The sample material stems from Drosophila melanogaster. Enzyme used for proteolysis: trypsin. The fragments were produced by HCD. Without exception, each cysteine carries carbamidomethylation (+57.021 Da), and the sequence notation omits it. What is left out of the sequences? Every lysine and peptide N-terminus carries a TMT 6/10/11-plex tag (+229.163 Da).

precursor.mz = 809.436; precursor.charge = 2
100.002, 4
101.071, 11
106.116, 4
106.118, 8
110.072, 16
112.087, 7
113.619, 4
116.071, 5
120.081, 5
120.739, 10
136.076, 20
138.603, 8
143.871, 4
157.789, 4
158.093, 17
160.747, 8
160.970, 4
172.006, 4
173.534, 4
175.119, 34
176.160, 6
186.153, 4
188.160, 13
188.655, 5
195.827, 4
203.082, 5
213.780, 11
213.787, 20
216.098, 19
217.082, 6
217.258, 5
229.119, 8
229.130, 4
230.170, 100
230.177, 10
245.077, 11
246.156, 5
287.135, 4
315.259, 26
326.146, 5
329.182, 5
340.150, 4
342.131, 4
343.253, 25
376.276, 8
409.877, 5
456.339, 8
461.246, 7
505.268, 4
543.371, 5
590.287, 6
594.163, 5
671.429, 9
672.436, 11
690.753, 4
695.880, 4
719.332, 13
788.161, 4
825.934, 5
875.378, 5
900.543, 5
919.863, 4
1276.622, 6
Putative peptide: ILSQLDEETNAR, very high, 99%
Theoretical neutral mass: 1616.8573 Da
Explained intensity: 47%
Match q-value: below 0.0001
Taxon: Drosophila melanogaster
Peaks accounted for: 101.071 immonium Q, 112.087 immonium R-NH3, 158.093 y1-NH3, 175.119 y1, 229.130 y2-NH3, 230.170 cleaved tag, 246.156 y2, 287.135 int(TNA), 315.259 a1, 329.182 int(LSQ), 343.253 b1, 456.339 b2, 461.246 y4, 543.371 b3, 590.287 y5, 671.429 b4, 719.332 y6